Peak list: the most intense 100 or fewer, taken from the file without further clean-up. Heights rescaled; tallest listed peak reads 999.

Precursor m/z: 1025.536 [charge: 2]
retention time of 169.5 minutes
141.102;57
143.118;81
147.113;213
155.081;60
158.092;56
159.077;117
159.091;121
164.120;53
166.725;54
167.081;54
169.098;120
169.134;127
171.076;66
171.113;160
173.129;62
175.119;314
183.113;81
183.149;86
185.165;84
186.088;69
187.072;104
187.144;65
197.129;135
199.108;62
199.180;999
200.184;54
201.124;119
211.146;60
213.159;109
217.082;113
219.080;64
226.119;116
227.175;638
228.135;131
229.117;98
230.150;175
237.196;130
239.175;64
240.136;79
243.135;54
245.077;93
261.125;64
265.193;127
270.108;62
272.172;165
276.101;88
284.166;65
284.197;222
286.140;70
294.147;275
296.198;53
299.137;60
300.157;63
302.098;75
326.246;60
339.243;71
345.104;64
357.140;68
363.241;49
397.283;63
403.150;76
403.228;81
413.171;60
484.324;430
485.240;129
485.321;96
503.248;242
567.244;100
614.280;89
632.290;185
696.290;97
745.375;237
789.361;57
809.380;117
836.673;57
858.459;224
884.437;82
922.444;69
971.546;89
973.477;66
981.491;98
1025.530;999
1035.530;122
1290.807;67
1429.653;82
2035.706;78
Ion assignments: 147.113 y1; 294.147 y2; 567.244 y5; 696.290 y6; 809.380 y7; 922.444 y8; 1035.530 y9; 227.175 b2; 397.283 b4; 230.150 y2-CH4SO; 503.248 y5-CH4SO; 632.290 y6-CH4SO; 745.375 y7-CH4SO; 858.459 y8-CH4SO; 971.546 y9-CH4SO; 199.180 a2; 1025.530 precursor++; 276.101 internal GMS; 284.197 internal LLG; 286.140 internal GEV; 300.157 internal LEG; 302.098 internal DGE; 326.246 internal VLL; 200.184 a2 13C
Top hit: LLLGMSDGEVLLLEGTDM[+15.9949]K
Reliability: 99%
Other candidates: -
Modified residues: oxidation on M18 | Elemental formula: C88H152N20O31S2 | Calculated monoisotopic mass: 2049.0374 Da | Intensity explained: 49% | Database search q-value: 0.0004 | From protein: Uncharacterized protein (CHLRE_04g217914v5, A0A2K3DTF4) | Organism: Chlamydomonas reinhardtii | Observed mass: 2049.057 Da

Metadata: The specimen is from Chlamydomonas reinhardtii. Recorded for this sample: strain: M32; genotype: wild type; material: isolated cilia. Digestion enzyme: trypsin. The fragmentation method was HCD, and the measurements were made on Q Exactive HF.